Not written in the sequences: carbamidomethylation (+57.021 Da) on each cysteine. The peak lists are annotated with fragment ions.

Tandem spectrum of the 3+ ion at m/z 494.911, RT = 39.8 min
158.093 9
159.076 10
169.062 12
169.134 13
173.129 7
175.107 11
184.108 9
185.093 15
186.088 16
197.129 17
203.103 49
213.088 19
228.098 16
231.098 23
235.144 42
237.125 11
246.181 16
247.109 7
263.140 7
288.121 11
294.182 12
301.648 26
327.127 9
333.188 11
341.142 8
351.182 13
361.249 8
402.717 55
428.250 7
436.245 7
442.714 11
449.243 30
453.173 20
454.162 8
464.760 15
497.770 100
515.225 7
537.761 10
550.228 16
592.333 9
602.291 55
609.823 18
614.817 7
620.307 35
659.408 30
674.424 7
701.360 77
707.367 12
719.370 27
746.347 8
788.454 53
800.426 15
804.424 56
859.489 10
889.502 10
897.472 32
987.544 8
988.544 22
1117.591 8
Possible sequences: unassigned

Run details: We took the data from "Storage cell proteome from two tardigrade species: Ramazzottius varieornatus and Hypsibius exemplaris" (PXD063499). Species listed for the study: Ramazzottius varieornatus and Hypsibius exemplaris. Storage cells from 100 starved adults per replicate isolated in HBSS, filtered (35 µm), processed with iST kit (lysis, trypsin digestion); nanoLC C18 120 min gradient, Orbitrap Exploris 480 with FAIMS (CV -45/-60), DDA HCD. Peptides were generated by digestion with trypsin. Fragment spectra were generated by HCD and measured on Orbitrap Exploris 480.